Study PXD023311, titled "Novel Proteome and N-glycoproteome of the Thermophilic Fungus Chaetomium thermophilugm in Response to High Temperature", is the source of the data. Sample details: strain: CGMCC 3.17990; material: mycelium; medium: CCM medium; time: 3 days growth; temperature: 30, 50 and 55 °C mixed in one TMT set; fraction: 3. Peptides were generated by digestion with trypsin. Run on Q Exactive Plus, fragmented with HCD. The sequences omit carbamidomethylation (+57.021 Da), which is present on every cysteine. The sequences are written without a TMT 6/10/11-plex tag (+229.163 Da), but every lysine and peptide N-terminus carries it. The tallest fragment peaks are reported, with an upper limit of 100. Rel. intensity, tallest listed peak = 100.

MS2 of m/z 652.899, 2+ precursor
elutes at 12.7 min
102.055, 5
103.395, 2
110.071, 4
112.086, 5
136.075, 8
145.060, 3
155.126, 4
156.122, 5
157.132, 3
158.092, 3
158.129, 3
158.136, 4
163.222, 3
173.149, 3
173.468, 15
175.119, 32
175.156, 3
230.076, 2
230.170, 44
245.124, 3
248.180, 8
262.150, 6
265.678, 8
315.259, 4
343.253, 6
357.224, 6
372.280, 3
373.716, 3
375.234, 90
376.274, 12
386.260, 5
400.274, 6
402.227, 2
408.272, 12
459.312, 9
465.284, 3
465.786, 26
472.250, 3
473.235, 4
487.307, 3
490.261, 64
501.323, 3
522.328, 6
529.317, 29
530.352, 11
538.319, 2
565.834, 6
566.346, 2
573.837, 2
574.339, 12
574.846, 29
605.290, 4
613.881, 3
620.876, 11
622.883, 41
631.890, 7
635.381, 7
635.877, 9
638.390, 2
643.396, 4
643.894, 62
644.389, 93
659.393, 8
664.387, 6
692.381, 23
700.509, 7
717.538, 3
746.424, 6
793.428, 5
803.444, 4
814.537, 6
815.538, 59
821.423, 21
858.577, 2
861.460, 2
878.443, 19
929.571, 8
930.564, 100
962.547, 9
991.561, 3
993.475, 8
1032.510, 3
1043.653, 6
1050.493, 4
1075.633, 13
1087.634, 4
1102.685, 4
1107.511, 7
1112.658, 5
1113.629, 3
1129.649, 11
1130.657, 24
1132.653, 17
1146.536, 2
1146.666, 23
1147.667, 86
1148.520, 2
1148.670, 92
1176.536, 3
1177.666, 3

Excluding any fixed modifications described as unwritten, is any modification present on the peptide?
No reportable modification.

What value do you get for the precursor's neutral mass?
In daltons, 1303.783, from (m/z − 1.00728) × 2.

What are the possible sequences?
- IKDDISR	confident

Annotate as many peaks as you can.
930.56 = b4 | 644.39 = parent-NH3++ | 375.23 = y3 | 490.26 = y4 | 643.89 = parent-H2O++ | 815.54 = b3 | 230.17 = whole tag | 175.12 = y1 | 465.79 = b4++ | 962.55 = y6 | 700.51 = b2 | 343.25 = b1 | 262.15 = y2 | 1043.65 = b5 | 357.22 = y3-H2O | 522.33 = b5++ | 112.09 = imm(R-NH3) | 605.29 = y5 | 315.26 = a1 | 473.24 = y4-NH3 | 245.12 = y2-NH3 | 472.25 = y4-H2O | 158.09 = y1-NH3

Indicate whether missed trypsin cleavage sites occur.
1 left uncut: after K2.